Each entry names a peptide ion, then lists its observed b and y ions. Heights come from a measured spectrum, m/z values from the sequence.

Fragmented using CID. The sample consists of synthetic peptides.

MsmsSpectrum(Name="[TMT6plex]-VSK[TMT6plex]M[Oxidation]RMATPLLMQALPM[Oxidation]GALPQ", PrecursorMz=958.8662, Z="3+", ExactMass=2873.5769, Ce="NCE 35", peak_list=[(357.213, 1, "y3+"), (690.399, 1, "b8++"), (729.360, 10, "y7+"), (795.467, 2, "b10++"), (842.444, 1, "y8+"), (852.009, 4, "b11++"), (917.529, 3, "b12++"), (981.559, 4, "b13++"), (1017.077, 15, "b14++"), (1041.540, 11, "y10+"), (1073.619, 43, "b15++"), (1195.663, 2, "b17++"), (1224.174, 1, "b18++"), (1259.693, 16, "b19++"), (1285.664, 8, "y12+"), (1316.235, 100, "b20++")])

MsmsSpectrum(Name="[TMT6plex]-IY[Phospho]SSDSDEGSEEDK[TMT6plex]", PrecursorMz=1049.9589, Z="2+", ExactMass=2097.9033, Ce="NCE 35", peak_list=[(343.254, 6, "b1+"), (376.276, 44, "y1+"), (491.303, 11, "y2+"), (569.259, 2, "y8++"), (586.284, 8, "b2+"), (620.345, 14, "y3+"), (673.316, 3, "b3+"), (749.388, 8, "y4+"), (760.348, 3, "b4+"), (836.420, 10, "y5+"), (875.375, 100, "b5+"), (878.835, 1, "y13++"), (893.441, 45, "y6+"), (962.407, 7, "b6+"), (1022.484, 72, "y7+"), (1077.434, 68, "b7+"), (1137.511, 9, "y8+"), (1206.476, 45, "b8+"), (1224.543, 86, "y9+"), (1263.498, 6, "b9+"), (1339.570, 6, "y10+"), (1426.602, 6, "y11+"), (1479.573, 4, "b11+"), (1513.634, 7, "y12+"), (1608.615, 8, "b12+"), (1723.642, 39, "b13+"), (1756.664, 8, "y13+")])

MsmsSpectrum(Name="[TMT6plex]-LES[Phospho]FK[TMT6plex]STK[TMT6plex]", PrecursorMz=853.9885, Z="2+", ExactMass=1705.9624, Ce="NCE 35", peak_list=[(343.254, 39, "b1+"), (376.276, 100, "y1+"), (461.310, 8, "y4++"), (472.297, 82, "b2+"), (477.323, 41, "y2+"), (534.845, 5, "y5++"), (564.355, 38, "y3+"), (572.314, 24, "b5++"), (615.830, 14, "b6++"), (618.344, 38, "y6++"), (666.354, 58, "b7++"), (682.865, 25, "y7++"), (786.364, 17, "b4+"), (921.613, 22, "y4+"), (1068.682, 92, "y5+"), (1143.622, 28, "b5+"), (1230.654, 7, "b6+"), (1235.680, 52, "y6+"), (1331.701, 36, "b7+"), (1364.723, 9, "y7+")])

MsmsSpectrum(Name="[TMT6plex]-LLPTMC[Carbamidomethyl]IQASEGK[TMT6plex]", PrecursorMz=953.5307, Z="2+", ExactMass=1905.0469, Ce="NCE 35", peak_list=[(343.254, 24, "b1+"), (376.276, 4, "y1+"), (433.297, 15, "y2+"), (456.338, 41, "b2+"), (562.340, 5, "y3+"), (626.815, 1, "y9++"), (649.372, 13, "y4+"), (654.439, 5, "b4+"), (720.409, 13, "y5+"), (725.865, 4, "y11++"), (782.407, 9, "y12++"), (785.479, 7, "b5+"), (848.468, 12, "y6+"), (961.552, 6, "y7+"), (1058.594, 7, "b7+"), (1121.582, 14, "y8+"), (1186.653, 8, "b8+"), (1252.623, 7, "y9+"), (1257.690, 7, "b9+"), (1344.722, 3, "b10+"), (1353.670, 4, "y10+"), (1450.723, 100, "y11+"), (1473.764, 8, "b11+"), (1530.786, 3, "b12+"), (1563.807, 19, "y12+")])

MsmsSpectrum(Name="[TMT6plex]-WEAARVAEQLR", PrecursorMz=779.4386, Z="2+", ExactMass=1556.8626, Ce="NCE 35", peak_list=[(288.203, 4, "y2+"), (416.262, 92, "y3+"), (422.237, 7, "b5++"), (436.259, 1, "y7++"), (471.772, 4, "b6++"), (471.778, 3, "y8++"), (507.296, 45, "y9++"), (545.304, 72, "y4+"), (571.817, 45, "y10++"), (616.341, 45, "y5+"), (635.841, 72, "b9++"), (687.366, 22, "b4+"), (692.383, 64, "b10++"), (715.410, 51, "y6+"), (843.467, 22, "b5+"), (871.511, 5, "y7+"), (942.548, 9, "y8+"), (1013.573, 50, "b7+"), (1142.628, 100, "y10+"), (1270.674, 18, "b9+"), (1383.758, 62, "b10+")])

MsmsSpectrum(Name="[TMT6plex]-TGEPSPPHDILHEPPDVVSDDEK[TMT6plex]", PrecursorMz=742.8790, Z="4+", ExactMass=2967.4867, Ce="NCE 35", peak_list=[(310.676, 3, "y3++"), (368.190, 1, "y4++"), (376.276, 16, "y1+"), (411.706, 5, "y5++"), (461.240, 4, "y6++"), (505.318, 20, "y2+"), (517.282, 13, "b3+"), (547.281, 2, "b13+++"), (574.283, 5, "b9++"), (579.632, 6, "b14+++"), (616.814, 2, "y9++"), (620.345, 25, "y3+"), (630.825, 7, "b10++"), (650.325, 34, "b16+++"), (665.340, 42, "y10++"), (683.348, 100, "b17+++"), (687.367, 5, "b11++"), (692.015, 2, "y16+++"), (701.367, 18, "b5+"), (716.371, 81, "b18+++"), (724.365, 4, "y17+++"), (729.862, 1, "y11++"), (735.372, 13, "y4+"), (755.896, 9, "b12++"), (756.716, 12, "y18+++"), (783.724, 33, "b20+++"), (818.078, 3, "y20+++"), (820.418, 65, "b13++"), (822.404, 94, "y5+"), (865.080, 29, "b22+++"), (868.944, 3, "b14++"), (911.475, 1, "y14++"), (917.470, 2, "b15++"), (921.473, 8, "y6+"), (974.984, 12, "b16++"), (1020.541, 3, "y7+"), (1024.518, 39, "b17++"), (1037.518, 1, "y16++"), (1074.052, 29, "b18++"), (1086.045, 4, "y17++"), (1147.558, 1, "b9+")])

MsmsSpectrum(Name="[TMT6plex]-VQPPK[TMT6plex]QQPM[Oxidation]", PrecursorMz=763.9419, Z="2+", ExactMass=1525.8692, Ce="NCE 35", peak_list=[(263.106, 7, "y2+"), (329.239, 30, "b1+"), (391.165, 1, "y3+"), (457.297, 61, "b2+"), (487.271, 1, "y6++"), (504.834, 5, "b5++"), (535.797, 12, "y7++"), (554.350, 8, "b3+"), (568.863, 19, "b6++"), (599.826, 12, "y8++"), (632.893, 100, "b7++"), (651.403, 1, "b4+"), (681.419, 19, "b8++"), (876.481, 1, "y5+"), (973.534, 4, "y6+"), (1008.661, 6, "b5+"), (1070.587, 57, "y7+"), (1136.719, 8, "b6+"), (1198.645, 8, "y8+"), (1264.778, 15, "b7+")])

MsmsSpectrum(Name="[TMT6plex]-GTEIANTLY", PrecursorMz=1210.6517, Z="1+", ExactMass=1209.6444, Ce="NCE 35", peak_list=[(388.239, 4, "b2+"), (517.282, 36, "b3+"), (630.366, 37, "b4+"), (701.403, 34, "b5+"), (815.446, 51, "b6+"), (916.494, 74, "b7+"), (1029.578, 100, "b8+")])

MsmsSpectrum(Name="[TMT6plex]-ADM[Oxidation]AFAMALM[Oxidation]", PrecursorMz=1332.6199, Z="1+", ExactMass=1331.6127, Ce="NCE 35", peak_list=[(416.234, 9, "b2+"), (563.270, 1, "b3+"), (634.307, 3, "b4+"), (699.320, 6, "y6+"), (781.375, 8, "b5+"), (852.412, 13, "b6+"), (917.393, 2, "y8+"), (983.453, 35, "b7+"), (1054.490, 58, "b8+"), (1167.574, 100, "b9+")])

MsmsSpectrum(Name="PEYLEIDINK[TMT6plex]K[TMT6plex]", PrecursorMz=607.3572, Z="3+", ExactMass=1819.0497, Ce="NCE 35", peak_list=[(227.103, 11, "b2+"), (367.270, 5, "y2++"), (376.276, 13, "y1+"), (390.166, 13, "b3+"), (424.292, 20, "y3++"), (480.834, 26, "y4++"), (503.250, 10, "b4+"), (538.347, 43, "y5++"), (594.889, 34, "y6++"), (632.293, 10, "b5+"), (659.411, 59, "y7++"), (715.953, 28, "y8++"), (722.898, 7, "b10++"), (745.377, 8, "b6+"), (797.484, 100, "y9++"), (847.577, 1, "y3+"), (860.404, 6, "b7+"), (862.006, 16, "y10++"), (973.488, 2, "b8+")])

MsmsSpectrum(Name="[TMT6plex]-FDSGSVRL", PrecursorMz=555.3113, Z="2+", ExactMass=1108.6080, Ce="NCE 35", peak_list=[(377.239, 5, "b1+"), (474.303, 2, "y4+"), (489.764, 58, "b7++"), (492.266, 100, "b2+"), (531.325, 7, "y5+"), (579.298, 2, "b3+"), (618.357, 91, "y6+"), (636.319, 5, "b4+"), (723.351, 16, "b5+"), (733.384, 9, "y7+"), (822.419, 16, "b6+")])

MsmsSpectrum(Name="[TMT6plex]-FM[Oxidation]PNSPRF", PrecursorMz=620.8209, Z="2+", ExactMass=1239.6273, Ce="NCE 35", peak_list=[(253.640, 4, "y4++"), (359.188, 5, "y6++"), (377.239, 33, "b1+"), (419.240, 25, "y3+"), (432.705, 4, "y7++"), (506.272, 65, "y4+"), (524.274, 65, "b2+"), (538.281, 100, "b7++"), (717.368, 58, "y6+"), (735.370, 13, "b4+"), (822.402, 45, "b5+"), (864.403, 27, "y7+"), (919.455, 4, "b6+")])

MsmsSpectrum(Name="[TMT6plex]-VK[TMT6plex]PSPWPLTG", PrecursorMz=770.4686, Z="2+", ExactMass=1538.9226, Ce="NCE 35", peak_list=[(329.239, 2, "b1+"), (387.224, 14, "y4+"), (484.321, 1, "b5++"), (573.303, 1, "y5+"), (577.360, 100, "b6++"), (625.887, 23, "b7++"), (670.356, 7, "y6+"), (682.429, 95, "b8++"), (686.497, 26, "b2+"), (732.953, 75, "b9++"), (854.441, 10, "y8+"), (870.581, 13, "b4+"), (1153.713, 49, "b6+"), (1211.699, 4, "y9+")])

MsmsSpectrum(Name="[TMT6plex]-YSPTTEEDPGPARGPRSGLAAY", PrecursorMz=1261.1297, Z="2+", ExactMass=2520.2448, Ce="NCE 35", peak_list=[(393.234, 1, "b1+"), (480.266, 3, "b2+"), (685.370, 5, "y14++"), (779.414, 1, "b5+"), (891.468, 3, "y9+"), (908.456, 4, "b6+"), (1037.499, 4, "b7+"), (1135.074, 2, "b20++"), (1152.526, 100, "b8+"), (1170.593, 1, "b21++"), (1369.734, 95, "y14+"), (1484.760, 1, "y15+")])